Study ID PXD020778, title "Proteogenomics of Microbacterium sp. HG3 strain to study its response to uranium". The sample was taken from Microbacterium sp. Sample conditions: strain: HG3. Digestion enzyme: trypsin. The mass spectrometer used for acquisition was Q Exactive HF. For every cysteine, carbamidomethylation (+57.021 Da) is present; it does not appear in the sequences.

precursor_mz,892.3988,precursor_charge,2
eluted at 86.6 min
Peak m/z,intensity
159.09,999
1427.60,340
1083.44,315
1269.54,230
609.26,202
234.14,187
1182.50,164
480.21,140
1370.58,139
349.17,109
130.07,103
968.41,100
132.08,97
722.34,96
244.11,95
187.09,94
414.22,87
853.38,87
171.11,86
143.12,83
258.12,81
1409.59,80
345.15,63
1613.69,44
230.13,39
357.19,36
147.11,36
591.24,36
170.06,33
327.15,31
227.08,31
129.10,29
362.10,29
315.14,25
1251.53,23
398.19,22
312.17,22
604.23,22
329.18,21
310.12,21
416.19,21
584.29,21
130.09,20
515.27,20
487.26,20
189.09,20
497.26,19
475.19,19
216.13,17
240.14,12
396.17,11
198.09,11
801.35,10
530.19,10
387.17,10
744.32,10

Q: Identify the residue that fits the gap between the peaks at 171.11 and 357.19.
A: That is a gap of 186.08, so it matches tryptophan (W) (residue mass 186.08).

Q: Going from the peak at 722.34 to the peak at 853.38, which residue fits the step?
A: The interval measures 131.04 and matches methionine (M), residue mass 131.04.

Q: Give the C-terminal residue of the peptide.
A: Residue: lysine (K).

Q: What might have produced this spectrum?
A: VAWGTSVDDMIEMDSK, 0.99

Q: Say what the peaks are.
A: {"129.10": "y(1)-H2O", "130.09": "y(1)-NH3", "143.12": "a(2)", "147.11": "y(1)", "159.09": "Imm-W", "171.11": "b(2)", "189.09": "internal-TS", "216.13": "y(2)-H2O", "230.13": "internal-AW-CO", "234.14": "y(2)", "244.11": "internal-WG", "258.12": "internal-AW", "315.14": "internal-AWG", "327.15": "internal-WGT-H2O", "345.15": "internal-WGT", "349.17": "y(3)", "357.19": "b(3)", "362.10": "internal-DDM", "414.22": "b(4)", "416.19": "internal-AWGT", "475.19": "internal-DDMI", "480.21": "y(4)", "584.29": "b(6)-H2O", "591.24": "y(5)-H2O", "609.26": "y(5)", "722.34": "y(6)", "853.38": "y(7)", "968.41": "y(8)", "1083.44": "y(9)", "1182.50": "y(10)", "1251.53": "y(11)-H2O", "1269.54": "y(11)", "1370.58": "y(12)", "1409.59": "y(13)-H2O", "1427.60": "y(13)", "1613.69": "y(14)"}

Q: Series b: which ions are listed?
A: b2, b3 and b4.

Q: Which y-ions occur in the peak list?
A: y1, y2, y3, y4, y5, y6, y7, y8, y9, y10, y11, y12, y13 and y14.

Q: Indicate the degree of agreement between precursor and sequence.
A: The expected m/z is 892.3975, making the error +1.5 ppm.

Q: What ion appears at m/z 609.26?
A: Ion: y(5). m/z: 609.26. Corresponds to the last 5 residues (EMDSK), charge 1+.